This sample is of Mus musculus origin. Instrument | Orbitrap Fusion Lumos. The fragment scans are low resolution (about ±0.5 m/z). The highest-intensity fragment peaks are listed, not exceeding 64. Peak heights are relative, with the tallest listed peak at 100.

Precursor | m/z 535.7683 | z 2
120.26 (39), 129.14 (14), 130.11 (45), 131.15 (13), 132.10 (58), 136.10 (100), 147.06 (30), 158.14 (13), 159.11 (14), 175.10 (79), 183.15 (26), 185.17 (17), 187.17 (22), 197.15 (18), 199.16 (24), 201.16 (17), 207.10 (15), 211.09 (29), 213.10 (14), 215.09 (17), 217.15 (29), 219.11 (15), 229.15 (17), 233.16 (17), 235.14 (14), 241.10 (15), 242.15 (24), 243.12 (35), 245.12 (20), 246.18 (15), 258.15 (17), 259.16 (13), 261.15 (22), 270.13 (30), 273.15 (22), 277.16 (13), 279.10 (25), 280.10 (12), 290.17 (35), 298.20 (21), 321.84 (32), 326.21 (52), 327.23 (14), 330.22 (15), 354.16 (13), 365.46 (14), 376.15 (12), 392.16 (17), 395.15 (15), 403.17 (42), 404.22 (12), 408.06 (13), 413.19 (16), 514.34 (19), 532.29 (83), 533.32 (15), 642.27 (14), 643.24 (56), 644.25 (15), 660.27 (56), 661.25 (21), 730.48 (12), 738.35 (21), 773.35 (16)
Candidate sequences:
#1 [Ammonia-loss]-QWLQEIDR (99%)
Modified residues: ammonia loss on the N-terminus | Intensity explained: 29% | Bonds covered: 6 of 7 | Precursor neutral mass: 1069.522 Da | Order not fixed by the main ion series: Q1-W2
Peak labels:
120.26 (39) "?", 129.14 (14) "?", 130.11 (45) "?", 131.15 (13) "?", 132.10 (58) "?", 136.10 (100) "?", 147.06 (30) "?", 158.14 (13) "y1-NH3+", 159.11 (14) "immonium W", 175.10 (79) "y1+", 183.15 (26) "?", 185.17 (17) "?", 187.17 (22) "?", 197.15 (18) "?", 199.16 (24) "?", 201.16 (17) "?", 207.10 (15) "?", 211.09 (29) "?", 213.10 (14) "?", 215.09 (17) "?", 217.15 (29) "?", 219.11 (15) "?", 229.15 (17) "?", 233.16 (17) "?", 235.14 (14) "?", 241.10 (15) "?", 242.15 (24) "?", 243.12 (35) "?", 245.12 (20) "?", 246.18 (15) "?", 258.15 (17) "?", 259.16 (13) "?", 261.15 (22) "?", 270.13 (30) "a2+", 273.15 (22) "y2-NH3+", 277.16 (13) "?", 279.10 (25) "?", 280.10 (12) "?", 290.17 (35) "y2+", 298.20 (21) "b2+", 321.84 (32) "?", 326.21 (52) "?", 327.23 (14) "?", 330.22 (15) "?", 354.16 (13) "?", 365.46 (14) "?", 376.15 (12) "?", 392.16 (17) "?", 395.15 (15) "?", 403.17 (42) "y3+", 404.22 (12) "y3+ M+1", 408.06 (13) "?", 413.19 (16) "?", 514.34 (19) "?", 532.29 (83) "y4+", 533.32 (15) "y4+ M+1", 642.27 (14) "?", 643.24 (56) "?", 644.25 (15) "?", 660.27 (56) "y5+", 661.25 (21) "y5+ M+1", 730.48 (12) "?", 738.35 (21) "?", 773.35 (16) "y6+"